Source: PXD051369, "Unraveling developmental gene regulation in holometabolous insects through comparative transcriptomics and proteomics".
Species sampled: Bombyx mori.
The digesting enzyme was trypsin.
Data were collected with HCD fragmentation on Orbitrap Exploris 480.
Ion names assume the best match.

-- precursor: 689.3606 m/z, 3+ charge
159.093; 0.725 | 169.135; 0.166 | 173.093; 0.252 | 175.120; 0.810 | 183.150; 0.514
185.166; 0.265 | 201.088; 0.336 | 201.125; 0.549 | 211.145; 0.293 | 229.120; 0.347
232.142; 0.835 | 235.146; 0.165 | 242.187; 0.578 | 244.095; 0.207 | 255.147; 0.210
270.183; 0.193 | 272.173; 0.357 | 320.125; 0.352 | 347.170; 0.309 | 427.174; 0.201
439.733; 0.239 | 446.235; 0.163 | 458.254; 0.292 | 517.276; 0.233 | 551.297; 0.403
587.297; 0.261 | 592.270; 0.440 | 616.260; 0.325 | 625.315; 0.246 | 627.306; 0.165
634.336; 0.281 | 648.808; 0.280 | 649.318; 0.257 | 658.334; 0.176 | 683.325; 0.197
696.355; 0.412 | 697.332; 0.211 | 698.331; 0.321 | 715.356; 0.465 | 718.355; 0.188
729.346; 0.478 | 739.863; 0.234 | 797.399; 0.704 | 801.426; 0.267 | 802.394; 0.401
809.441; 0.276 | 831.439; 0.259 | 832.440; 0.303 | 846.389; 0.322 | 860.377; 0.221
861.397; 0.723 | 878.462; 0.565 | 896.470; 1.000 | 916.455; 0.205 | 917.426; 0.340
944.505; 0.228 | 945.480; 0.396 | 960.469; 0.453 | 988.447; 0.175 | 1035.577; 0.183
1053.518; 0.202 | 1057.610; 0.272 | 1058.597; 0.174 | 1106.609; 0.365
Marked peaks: 175.120 = y1; 551.297 = y4; 698.331 = y5; 861.397 = y6; 960.469 = y7; 270.183 = b2; 625.315 = b5; 696.355 = b6; 809.441 = b7; 896.470 = b8; 1106.609 = b10; 634.336 = y5-CH4SO; 797.399 = y6-CH4SO; 878.462 = b8-H2O; 439.733 = b8-H2O(2+); 242.187 = a2
Peptide call: [Carbamidomethyl]-IVSMHALSPIVYM[Oxidation]NYVR (prob. 45%); else IVSMH[Carbamidomethyl]ALSPIVYM[Oxidation]NYVR (prob. 10%); else none of these (prob. 45%)